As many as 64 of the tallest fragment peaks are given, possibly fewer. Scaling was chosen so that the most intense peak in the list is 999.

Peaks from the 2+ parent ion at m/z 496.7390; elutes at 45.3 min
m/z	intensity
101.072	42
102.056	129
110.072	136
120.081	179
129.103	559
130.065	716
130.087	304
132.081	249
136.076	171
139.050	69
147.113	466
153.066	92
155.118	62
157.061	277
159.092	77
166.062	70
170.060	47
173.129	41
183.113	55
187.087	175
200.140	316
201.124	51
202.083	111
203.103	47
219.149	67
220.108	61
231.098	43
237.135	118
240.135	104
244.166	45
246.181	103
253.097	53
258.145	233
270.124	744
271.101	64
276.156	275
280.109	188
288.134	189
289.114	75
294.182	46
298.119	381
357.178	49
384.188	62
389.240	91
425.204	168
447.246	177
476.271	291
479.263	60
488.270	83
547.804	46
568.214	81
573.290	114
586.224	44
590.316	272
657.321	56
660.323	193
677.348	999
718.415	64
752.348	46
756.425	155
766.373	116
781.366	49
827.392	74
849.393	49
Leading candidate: EWSNSLEK
How sure: 0.99
Intensity explained: 45%
Bonds covered: 6 of 7
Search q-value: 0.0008
Protein: TNF receptor-associated factor 3 (TRAF3, Q13114)
Observed mass: 991.463 Da
Residues the ladder does not order: E1-W2
Assigned peaks:
147.113,y1 +K
276.156,y2 +E
389.240,y3 +L
476.271,y4 +S
590.316,y5 +N
677.348,y6 +S
129.103,y1-H2O
130.087,y1-NH3
258.145,y2-H2O
573.290,y5-NH3
660.323,y6-NH3
298.119,b2-H2O
586.224,b5-H2O
102.056,a1
288.134,a2
271.101,internal-SNS-H2O
289.114,internal-SNS
159.092,immonium W

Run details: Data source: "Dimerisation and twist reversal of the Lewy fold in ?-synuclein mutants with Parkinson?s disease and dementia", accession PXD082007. Sample source (organism): Homo sapiens. The sample: material: brain; extract: sarkosyl-insoluble fraction; method: label-free LC-MS/MS, Q Exactive Plus. Digested with trypsin. Fragmented using HCD.